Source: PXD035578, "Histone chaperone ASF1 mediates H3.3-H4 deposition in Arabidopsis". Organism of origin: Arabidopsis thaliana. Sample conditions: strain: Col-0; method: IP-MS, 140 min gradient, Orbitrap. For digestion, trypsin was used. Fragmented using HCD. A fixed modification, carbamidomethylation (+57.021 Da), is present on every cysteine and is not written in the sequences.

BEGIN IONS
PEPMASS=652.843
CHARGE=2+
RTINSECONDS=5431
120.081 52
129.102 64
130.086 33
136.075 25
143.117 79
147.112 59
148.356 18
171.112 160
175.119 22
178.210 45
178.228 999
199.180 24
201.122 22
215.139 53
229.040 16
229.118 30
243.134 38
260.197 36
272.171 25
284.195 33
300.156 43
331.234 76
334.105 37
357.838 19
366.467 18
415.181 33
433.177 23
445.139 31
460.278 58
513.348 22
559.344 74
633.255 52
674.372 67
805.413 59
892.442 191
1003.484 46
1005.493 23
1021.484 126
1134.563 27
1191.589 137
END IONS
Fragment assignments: 129.102 = y1-H2O, 130.086 = y1-NH3, 143.117 = a2, 147.112 = y1, 171.112 = b2, 201.122 = internal VE-CO, 215.139 = internal LE-CO, 229.118 = internal VE, 243.134 = internal LE, 260.197 = y2, 284.195 = b3, 300.156 = internal GLE, 331.234 = y3, 334.105 = internal SMD, 415.181 = internal DVEA, 433.177 = internal SMDV, 460.278 = y4, 559.344 = y5, 674.372 = y6, 805.413 = y7, 892.442 = y8, 1003.484 = y9-H2O, 1021.484 = y9, 1134.563 = y10, 1191.589 = y11
Ranked matches:
1. IGLESMDVEALK (confident)
Calculated monoisotopic mass: 1303.6694 Da
Explained intensity: 54%
Bond coverage: 11 of 11
Source protein: Large ribosomal subunit protein uL1x (RPL10AC, P59231)
Location: 80-91
Protein's organism: Arabidopsis thaliana
Observed mass: 1303.671 Da
Order taken from the database: none